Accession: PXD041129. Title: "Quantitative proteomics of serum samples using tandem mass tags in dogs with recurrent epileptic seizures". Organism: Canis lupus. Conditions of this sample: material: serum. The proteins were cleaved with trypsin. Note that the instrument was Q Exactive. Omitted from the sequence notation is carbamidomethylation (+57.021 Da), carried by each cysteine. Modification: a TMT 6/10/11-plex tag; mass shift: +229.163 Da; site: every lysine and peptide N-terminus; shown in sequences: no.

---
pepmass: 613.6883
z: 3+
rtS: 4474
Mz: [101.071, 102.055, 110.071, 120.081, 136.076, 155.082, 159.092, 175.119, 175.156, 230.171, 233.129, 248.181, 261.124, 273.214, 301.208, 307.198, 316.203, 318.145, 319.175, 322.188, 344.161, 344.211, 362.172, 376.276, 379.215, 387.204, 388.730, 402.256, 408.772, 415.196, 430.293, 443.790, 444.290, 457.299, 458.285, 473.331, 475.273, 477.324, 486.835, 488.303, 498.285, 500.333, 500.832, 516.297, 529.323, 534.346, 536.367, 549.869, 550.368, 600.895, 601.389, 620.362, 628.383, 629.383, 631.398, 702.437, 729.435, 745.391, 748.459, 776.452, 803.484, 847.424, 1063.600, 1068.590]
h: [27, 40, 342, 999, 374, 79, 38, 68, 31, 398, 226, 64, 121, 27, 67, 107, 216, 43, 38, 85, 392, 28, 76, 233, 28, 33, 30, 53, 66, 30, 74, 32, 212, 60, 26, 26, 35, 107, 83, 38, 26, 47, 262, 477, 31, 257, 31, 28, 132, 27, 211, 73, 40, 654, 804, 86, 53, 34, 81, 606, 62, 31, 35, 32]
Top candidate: ATNIFPYTAPGTK (0.99)
Calculated mass: 1838.0344 Da; Share of listed intensity explained: 74%; Cleavages seen: 11 of 12; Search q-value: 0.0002; Precursor neutral mass: 1838.043 Da; Order not fixed by the main ion series: P6-Y7
Peak annotations: 120.081 Imm-F | 136.076 Imm-Y | 155.082 internal PG | 230.171 cleaved tag | 233.129 internal PY-CO | 261.124 internal PY | 273.214 a1 | 301.208 b1 | 307.198 y4-H2O 2+ | 316.203 y4 2+ | 344.161 internal PYT-H2O | 362.172 internal PYT | 376.276 y1 | 402.256 b2 | 477.324 y2 | 488.303 a3 | 498.285 b3-H2O | 516.297 b3 | 534.346 y3 | 601.389 a4 | 629.383 b4 | 631.398 y4 | 702.437 y5 | 748.459 a5 | 776.452 b5 | 803.484 y6 | 1063.600 y8